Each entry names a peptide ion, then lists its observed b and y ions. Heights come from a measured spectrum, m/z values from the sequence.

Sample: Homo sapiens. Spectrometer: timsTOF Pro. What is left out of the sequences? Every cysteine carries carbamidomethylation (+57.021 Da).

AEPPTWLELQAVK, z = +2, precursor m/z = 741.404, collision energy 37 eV
795.404, 97% = b7
800.488, 44% = y7
986.567, 34% = y8
1037.530, 51% = b9
1087.615, 100% = y9
1184.667, 37% = y10
1281.720, 19% = y11

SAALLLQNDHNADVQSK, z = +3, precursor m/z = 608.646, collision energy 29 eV
564.257, 70% = y10++
684.829, 73% = y12++
741.371, 100% = y13++
797.913, 57% = y14++
833.431, 51% = y15++
898.438, 33% = y8

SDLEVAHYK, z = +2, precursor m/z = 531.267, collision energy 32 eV
310.176, 65% = y2
445.193, 70% = b4
447.235, 61% = y3
518.272, 61% = y4
544.261, 5% = b5
617.341, 66% = y5
746.383, 100% = y6
859.467, 55% = y7
974.494, 69% = y8

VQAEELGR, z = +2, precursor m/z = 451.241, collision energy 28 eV
228.134, 20% = b2
345.224, 27% = y3
474.267, 26% = y4
603.310, 38% = y5
670.341, 16% = b6
674.347, 100% = y6
802.405, 30% = y7

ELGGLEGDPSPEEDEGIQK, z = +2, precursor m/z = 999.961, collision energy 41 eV
357.177, 58% = b4
445.277, 87% = y4
574.320, 70% = y5
599.304, 17% = b6
771.352, 93% = b8
955.437, 75% = b10
1044.484, 100% = y9
1228.569, 35% = y11
1400.618, 63% = y13
1529.660, 48% = y14

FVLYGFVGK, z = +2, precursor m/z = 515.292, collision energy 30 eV
360.228, 91% = b3
450.271, 73% = y4
507.293, 100% = y5
670.356, 38% = y6
783.440, 68% = y7

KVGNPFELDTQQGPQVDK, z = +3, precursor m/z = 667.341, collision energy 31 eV
262.140, 52% = y2
361.208, 71% = y3
386.703, 99% = b7++
399.235, 28% = b4
500.757, 59% = y9++
500.759, 43% = b9++
551.282, 57% = b10++
586.320, 47% = y5
614.812, 74% = y11++
643.341, 79% = y6
643.356, 69% = b6
679.333, 61% = y12++
679.341, 100% = b12++
756.378, 91% = b14++
771.400, 34% = y7
772.399, 54% = b7
885.483, 59% = b8
899.458, 66% = y8
927.455, 88% = b17++
1000.506, 57% = y9
1000.510, 53% = b9
1101.557, 60% = b10
1414.696, 54% = b13

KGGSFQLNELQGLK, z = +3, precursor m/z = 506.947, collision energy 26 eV
317.218, 44% = y3
330.177, 100% = b4
401.227, 45% = y7++
445.277, 40% = y4
457.769, 34% = y8++
477.246, 68% = b5
481.241, 60% = b9++
558.361, 96% = y5
605.304, 35% = b6
687.404, 65% = y6
718.388, 48% = b7
801.446, 91% = y7
832.431, 46% = b8
914.531, 50% = y8
961.474, 12% = b9
1074.558, 5% = b10

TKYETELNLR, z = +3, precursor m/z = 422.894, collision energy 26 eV
393.213, 64% = b3
402.246, 55% = y3
515.330, 81% = y4
522.256, 100% = b4
644.373, 70% = y5
745.420, 51% = y6
874.463, 36% = y7
1037.526, 36% = y8